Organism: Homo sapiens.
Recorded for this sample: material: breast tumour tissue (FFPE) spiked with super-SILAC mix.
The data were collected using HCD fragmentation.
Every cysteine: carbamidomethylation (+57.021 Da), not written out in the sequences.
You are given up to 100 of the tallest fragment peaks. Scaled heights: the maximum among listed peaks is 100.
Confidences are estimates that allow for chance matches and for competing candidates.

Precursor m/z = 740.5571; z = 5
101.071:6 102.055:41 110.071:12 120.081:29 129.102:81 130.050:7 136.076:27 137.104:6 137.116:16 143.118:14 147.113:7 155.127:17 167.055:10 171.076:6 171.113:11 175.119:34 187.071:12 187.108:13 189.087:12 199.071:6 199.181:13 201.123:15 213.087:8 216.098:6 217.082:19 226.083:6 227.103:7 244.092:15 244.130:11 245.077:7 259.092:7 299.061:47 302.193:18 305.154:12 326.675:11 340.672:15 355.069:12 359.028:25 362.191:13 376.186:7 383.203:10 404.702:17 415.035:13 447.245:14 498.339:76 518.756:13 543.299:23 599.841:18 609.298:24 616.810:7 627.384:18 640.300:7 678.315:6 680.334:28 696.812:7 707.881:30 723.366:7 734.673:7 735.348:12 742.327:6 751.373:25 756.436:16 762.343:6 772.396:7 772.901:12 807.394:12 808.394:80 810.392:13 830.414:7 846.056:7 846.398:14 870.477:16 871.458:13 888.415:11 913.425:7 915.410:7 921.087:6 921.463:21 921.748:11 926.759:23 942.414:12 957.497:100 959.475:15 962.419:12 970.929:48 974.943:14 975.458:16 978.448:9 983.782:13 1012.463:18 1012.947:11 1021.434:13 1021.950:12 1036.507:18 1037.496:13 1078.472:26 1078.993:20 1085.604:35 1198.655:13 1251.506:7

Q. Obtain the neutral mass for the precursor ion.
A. M = (m/z − 1.00728) × 5 = 3697.749 Da.

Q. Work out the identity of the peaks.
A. 175.119 is y1, 498.339 is y4, 627.384 is y5, 756.436 is y6, 870.477 is y7, 957.497 is y8, 1085.604 is y9, 543.299 is y9++, 599.841 is y10++, 707.881 is y12++, 772.396 is y13++, 807.394 is y21+++, 888.415 is y23+++, 926.759 is y24+++, 227.103 is b2, 383.203 is b3, 609.298 is b5, 305.154 is b5++, 680.334 is b6, 340.672 is b6++, 751.373 is b7, 376.186 is b7++, 808.394 is b8, 404.702 is b8++, 921.463 is b9, 1036.507 is b10, 518.756 is b10++, 640.300 is b12++, 913.425 is b17++, 970.929 is b18++, 1078.472 is b20++, 762.343 is b21+++, 962.419 is b18-NH3++, 1012.463 is b19-H2O++, 1012.947 is b19-NH3++, 143.118 is int GL-CO, 171.113 is int GL, 189.087 is int DT-CO, 199.071 is int DT-H2O, 216.098 is int TN, 217.082 is int DT, 244.092 is int DQ, 245.077 is int DE, 259.092 is int EE, 101.071 is imm(Q), 102.055 is imm(E), 772.901 is y13++ M+1

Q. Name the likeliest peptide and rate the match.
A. PERPEAAGLDQDERSSSDTNESEIKSNEEPLLR
How sure: 99%
Also possible: none

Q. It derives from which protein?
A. Ribonucleoside-diphosphate reductase subunit M2 B (RRM2B, Q7LG56), residues 4 to 36.